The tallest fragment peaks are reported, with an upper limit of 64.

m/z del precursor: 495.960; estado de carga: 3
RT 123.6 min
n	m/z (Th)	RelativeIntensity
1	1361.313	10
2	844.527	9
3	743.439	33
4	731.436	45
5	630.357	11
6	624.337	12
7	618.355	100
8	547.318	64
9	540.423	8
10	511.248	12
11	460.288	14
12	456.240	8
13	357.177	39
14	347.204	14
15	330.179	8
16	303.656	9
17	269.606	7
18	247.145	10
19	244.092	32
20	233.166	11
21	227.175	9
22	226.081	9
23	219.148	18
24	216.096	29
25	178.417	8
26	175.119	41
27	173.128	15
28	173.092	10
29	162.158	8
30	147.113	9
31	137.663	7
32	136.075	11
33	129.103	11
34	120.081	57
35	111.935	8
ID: NEILTAILASLTAR
Chance of being right: 0.99
Other candidates: -
Elemental formula: C65H116N18O21
Organism: Homo sapiens
Precursor neutral mass: 1484.858 Da
Residues the ladder does not order: N1-E2, L4-A6, T12-A13
Assignments: 173.092 TA internal, 175.119 y1, 216.096 a2, 226.081 b2-H2O, 227.175 IL internal, 244.092 b2, 330.179 y3-NH3, 347.204 y3, 357.177 b3, 460.288 y4, 547.318 y5, 618.355 y6, 624.337 b6-H2O, 731.436 y7, 743.439 prec^2, 844.527 y8

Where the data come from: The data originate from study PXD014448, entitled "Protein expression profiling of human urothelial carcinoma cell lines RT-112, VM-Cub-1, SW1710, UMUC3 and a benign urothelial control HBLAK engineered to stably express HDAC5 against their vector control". This one is from Homo sapiens. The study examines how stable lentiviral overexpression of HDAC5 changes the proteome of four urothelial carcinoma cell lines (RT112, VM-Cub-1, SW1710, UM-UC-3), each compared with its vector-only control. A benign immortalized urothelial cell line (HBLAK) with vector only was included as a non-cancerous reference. Recorded for this sample: strain: VM-CUB-1; material: cultured cells; genotype: HDAC5 overexpression (lentiviral); health: urothelial carcinoma; medium: DMEM GlutaMAX with 10% fetal calf serum. Enzyme used for proteolysis: trypsin. Instrument: Q Exactive (fragmentation by HCD).